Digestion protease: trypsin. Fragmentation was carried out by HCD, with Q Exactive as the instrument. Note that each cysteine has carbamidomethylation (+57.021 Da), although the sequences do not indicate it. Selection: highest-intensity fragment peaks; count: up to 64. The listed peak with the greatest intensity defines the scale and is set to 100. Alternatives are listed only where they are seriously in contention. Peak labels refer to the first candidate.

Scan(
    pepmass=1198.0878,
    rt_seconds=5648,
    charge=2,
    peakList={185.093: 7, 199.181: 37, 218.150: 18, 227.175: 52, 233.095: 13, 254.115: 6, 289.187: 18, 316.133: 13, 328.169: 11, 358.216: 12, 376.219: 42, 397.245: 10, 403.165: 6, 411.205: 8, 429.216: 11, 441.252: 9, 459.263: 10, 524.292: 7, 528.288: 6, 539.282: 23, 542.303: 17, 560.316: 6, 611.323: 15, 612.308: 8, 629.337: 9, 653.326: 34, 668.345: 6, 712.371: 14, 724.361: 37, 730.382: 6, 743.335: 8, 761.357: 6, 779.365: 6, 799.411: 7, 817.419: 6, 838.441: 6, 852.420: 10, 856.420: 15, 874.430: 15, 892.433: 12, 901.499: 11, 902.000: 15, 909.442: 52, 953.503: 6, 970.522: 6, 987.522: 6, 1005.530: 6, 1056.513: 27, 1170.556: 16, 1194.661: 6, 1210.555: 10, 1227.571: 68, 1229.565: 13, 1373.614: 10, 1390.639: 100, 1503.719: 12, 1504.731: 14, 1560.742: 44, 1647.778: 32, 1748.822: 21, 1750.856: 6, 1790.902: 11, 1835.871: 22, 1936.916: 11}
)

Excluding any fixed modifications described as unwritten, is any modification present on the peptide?
Modifications to report: none.

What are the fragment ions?
  218.150 y2 +AK
  289.187 y3 +A
  376.219 y4 +S
  539.282 y5 +Y
  653.326 y6 +N
  724.361 y7 +A
  852.420 y8 +Q
  909.442 y9 +G
  1056.513 y10 +F
  1170.556 y11 +N
  1227.571 y12 +G
  1390.639 y13 +Y
  1503.719 y14 +I
  1560.742 y15 +G
  1647.778 y16 +S
  1748.822 y17 +T
  1835.871 y18 +S
  1936.916 y19 +T
  227.175 b2 +II
  358.216 b3 +M
  459.263 b4 +T
  560.316 b5 +T
  1005.530 b10
  1210.555 y12-NH3
  1373.614 y13-NH3
  441.252 b4-H2O
  542.303 b5-H2O
  629.337 b6-H2O
  730.382 b7-H2O
  817.419 b8-H2O
  874.430 b9-H2O
  987.522 b10-H2O
  199.181 a2
  233.095 int(MT)
  1504.731 y14 isotope

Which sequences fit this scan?
IIMTTSTSGIYGNFGQANYSAAK (99%)